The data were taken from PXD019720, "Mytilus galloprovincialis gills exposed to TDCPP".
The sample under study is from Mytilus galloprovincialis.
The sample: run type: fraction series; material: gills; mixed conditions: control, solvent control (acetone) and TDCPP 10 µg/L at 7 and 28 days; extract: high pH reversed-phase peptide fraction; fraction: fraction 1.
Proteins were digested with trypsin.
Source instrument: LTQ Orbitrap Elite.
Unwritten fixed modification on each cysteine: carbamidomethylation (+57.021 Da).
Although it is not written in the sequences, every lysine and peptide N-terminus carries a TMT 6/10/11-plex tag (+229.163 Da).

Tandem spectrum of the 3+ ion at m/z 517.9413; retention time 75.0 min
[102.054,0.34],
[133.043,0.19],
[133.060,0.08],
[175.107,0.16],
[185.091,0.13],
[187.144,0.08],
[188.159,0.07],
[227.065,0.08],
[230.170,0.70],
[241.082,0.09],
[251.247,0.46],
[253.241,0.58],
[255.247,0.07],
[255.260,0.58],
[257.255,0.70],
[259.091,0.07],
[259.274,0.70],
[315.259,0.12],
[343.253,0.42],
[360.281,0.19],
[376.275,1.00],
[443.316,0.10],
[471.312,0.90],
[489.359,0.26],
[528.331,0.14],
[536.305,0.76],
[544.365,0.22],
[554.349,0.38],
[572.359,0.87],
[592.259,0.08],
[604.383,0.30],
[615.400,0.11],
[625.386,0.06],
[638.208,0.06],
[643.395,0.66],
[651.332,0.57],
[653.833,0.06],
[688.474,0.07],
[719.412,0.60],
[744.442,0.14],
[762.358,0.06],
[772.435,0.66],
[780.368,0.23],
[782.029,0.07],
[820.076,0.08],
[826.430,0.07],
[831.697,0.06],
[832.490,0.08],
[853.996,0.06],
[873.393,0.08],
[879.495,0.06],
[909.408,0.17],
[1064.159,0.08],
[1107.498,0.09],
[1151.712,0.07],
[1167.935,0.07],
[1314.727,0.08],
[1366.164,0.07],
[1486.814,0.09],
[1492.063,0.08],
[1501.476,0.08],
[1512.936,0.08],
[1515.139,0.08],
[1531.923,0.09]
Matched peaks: y1 at 376.275 | b2 at 471.312 | b3 at 572.359 | y2 at 536.305 | whole tag at 230.170 | b4 at 643.395 | b5 at 772.435 | y3 at 651.332 | b1 at 343.253 | b3-H2O at 554.349 | Imm-E at 102.054 | y4 at 780.368 | a3 at 544.365 | Imm-C(cam) at 133.043 | y5 at 909.408 | a5 at 744.442 | a1 at 315.259 | a4 at 615.400 | a2 at 443.316 | internal EE-H2O at 241.082 | internal EE at 259.091 | b4-H2O at 625.386 | y4-H2O at 762.358
Call: LQTAEEDCK
ID confidence: 0.99
Next best: none
PTMs: only the fixed ones
Calculated monoisotopic mass: 1550.8016 Da
Bonds covered: 8 of 8
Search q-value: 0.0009
Species: Mytilus galloprovincialis
Order not fixed by the main ion series: none